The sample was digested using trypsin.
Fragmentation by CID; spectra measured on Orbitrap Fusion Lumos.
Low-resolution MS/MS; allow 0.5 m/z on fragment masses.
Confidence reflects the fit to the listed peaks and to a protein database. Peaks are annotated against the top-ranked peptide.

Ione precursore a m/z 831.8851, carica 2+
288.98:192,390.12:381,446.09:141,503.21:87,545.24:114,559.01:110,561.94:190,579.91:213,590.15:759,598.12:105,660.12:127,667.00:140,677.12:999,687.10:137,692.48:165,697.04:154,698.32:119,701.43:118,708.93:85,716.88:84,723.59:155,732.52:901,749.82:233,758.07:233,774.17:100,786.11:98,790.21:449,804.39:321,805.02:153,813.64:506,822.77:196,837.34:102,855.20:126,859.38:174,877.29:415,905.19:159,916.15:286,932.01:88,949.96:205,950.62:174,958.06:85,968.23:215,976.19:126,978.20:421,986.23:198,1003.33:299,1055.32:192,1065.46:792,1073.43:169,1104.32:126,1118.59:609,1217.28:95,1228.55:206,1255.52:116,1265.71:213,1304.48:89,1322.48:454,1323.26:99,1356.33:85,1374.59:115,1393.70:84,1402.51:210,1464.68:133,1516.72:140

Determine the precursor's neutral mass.
Applying (m/z − 1.00728) × 2 yields 1661.756 Da.

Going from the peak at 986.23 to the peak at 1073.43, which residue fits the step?
Spacing 87.20 -> serine (S), residue mass 87.03.

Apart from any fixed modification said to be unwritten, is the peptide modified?
Negative.

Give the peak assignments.
y3 at 288.98, y4 at 390.12, y5 at 503.21, y6 at 590.15, y7 at 677.12, y8 at 790.21, y9 at 877.29, y10 at 978.20, y11 at 1065.46, y12 at 1228.55, y14 at 1402.51, b5 at 598.12, b7 at 786.11, b9 at 986.23, b10 at 1073.43, b13 at 1374.59, y7-NH3 at 660.12, y9-H2O at 859.38, b5-H2O at 579.91, b6-H2O at 667.00, b8-H2O at 855.20, b9-H2O at 968.23, b10-H2O at 1055.32, b12-H2O at 1255.52, b13-H2O at 1356.33, a7 at 758.07, p-H2O++ at 822.77

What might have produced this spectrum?
EMSSYSTSLSSLTGGR
Reliability: 99%
Runners-up: -